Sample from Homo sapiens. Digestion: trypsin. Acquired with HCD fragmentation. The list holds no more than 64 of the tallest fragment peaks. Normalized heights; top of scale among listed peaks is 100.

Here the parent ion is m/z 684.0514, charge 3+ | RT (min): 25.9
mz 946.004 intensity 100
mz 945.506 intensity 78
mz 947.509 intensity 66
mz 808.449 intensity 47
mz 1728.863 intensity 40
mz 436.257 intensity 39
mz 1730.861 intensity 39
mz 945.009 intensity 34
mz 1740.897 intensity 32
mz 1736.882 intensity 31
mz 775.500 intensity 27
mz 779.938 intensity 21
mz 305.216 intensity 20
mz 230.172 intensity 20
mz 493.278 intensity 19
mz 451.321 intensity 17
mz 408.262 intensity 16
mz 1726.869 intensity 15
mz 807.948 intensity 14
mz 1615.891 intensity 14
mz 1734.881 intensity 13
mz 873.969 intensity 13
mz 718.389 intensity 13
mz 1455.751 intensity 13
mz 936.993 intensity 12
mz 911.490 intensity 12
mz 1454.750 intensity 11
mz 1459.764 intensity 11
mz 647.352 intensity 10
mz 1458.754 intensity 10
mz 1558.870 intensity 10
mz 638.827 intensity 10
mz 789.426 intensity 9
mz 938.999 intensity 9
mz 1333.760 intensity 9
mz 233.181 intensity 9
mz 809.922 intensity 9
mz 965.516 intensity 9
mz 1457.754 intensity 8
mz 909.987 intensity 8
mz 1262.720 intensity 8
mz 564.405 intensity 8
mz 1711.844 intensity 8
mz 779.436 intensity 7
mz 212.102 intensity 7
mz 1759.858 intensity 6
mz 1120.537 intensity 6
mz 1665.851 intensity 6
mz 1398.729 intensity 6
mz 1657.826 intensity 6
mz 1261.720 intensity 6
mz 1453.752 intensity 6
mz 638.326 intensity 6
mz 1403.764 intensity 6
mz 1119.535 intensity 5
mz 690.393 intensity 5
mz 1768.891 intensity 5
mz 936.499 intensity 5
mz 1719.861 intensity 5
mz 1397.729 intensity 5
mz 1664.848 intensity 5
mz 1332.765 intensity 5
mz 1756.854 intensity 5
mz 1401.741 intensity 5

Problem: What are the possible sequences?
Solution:
1. (tmtpro)-MGPGAASGGERPNLK(tmtpro) 0.99

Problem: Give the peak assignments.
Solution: 305.216 tag ion, 408.262 a1+, 436.257 b1+, 451.321 y1+, 493.278 b2+, 564.405 y2+, 638.326 b11++, 647.352 b4+, 690.393 a5+, 718.389 b5+, 775.500 y4+, 779.436 y13++, 789.426 b6+, 807.948 y14++, 1119.535 b10+, 1120.537 b10+ M+1, 1261.720 y9+, 1262.720 y9+ M+1, 1332.765 y10+

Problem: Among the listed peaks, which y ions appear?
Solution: y1, y2, y4, y9, y10, y13 and y14.

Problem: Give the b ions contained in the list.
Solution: b1, b2, b4, b5, b6, b10 and b11.

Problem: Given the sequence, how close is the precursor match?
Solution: Referenced to the computed m/z of 684.0502, the error is +1.8 ppm.

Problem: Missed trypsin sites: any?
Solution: None.